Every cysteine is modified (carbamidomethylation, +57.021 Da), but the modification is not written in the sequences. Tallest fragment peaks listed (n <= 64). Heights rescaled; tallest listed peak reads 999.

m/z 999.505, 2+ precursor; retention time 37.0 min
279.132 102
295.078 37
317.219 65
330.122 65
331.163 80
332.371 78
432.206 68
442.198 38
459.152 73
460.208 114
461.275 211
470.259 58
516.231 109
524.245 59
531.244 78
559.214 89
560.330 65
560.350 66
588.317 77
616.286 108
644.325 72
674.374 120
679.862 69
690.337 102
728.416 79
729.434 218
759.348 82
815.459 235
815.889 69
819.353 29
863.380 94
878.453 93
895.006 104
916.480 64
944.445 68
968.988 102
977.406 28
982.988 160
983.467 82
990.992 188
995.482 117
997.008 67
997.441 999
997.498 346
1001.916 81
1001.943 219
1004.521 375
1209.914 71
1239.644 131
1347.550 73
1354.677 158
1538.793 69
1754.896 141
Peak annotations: y3 +GIK = 317.219, y5 +GS = 461.275, y6 +V = 560.350, y8 +PA = 728.416, y9 +S = 815.459, y13 = 1239.644, y14 +D = 1354.677, y16 +AI = 1538.793, y18 +SE = 1754.896, b3 +DKS = 331.163, b4 +E = 460.208, b5 +A = 531.244, b6 +I = 644.325, b7 +D = 759.348, b4-H2O = 442.198, a4 = 432.206, parent-NH3 2+ = 990.992
Sequences that fit:
* DKSEAIDN[Ammonia-loss]DVISPAVGSGIK	70%
Precursor neutral mass: 1996.995 Da

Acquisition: Sample origin: Arabidopsis thaliana. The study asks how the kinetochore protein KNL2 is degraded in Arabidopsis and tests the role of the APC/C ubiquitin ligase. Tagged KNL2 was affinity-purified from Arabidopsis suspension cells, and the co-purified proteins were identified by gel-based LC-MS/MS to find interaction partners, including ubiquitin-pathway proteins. Sample details: extract: IgG bead affinity purification, in-gel tryptic digest. The protease here was trypsin. The instrument was maXis.